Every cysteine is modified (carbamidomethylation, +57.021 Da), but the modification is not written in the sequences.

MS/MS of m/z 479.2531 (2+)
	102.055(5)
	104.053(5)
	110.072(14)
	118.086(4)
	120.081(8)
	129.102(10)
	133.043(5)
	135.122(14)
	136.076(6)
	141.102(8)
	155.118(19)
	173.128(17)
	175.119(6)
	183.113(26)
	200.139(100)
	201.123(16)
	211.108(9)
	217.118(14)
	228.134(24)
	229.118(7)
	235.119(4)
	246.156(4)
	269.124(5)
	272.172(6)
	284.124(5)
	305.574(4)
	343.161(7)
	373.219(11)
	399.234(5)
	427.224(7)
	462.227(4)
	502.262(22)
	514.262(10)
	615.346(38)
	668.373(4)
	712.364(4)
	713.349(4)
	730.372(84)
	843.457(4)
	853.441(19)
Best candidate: NLDQDKPK 90%
Formula: C40H68N12O15
Precursor error: -1.1 ppm
Bond coverage: 3 of 7
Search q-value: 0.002
Species: Mus musculus
Observed mass: 956.492 Da
Residues the ladder does not order: Q4-K8
Peak labels: 129.102 (y_1-H2O), 200.139 (a_2), 201.123 (internal-LD-CO), 211.108 (b_2-NH3), 228.134 (b_2), 229.118 (internal-LD), 343.161 (b_3), 615.346 (y_5), 712.364 (y_6-H2O), 713.349 (y_6-NH3), 730.372 (y_6), 843.457 (y_7)

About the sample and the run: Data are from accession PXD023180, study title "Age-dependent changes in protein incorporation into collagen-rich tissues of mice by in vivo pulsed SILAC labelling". Species: Mus musculus. Experimental condition: treatment: pulsed SILAC heavy lysine diet. Cleavage enzyme: trypsin. Tandem mass spectra were obtained by HCD.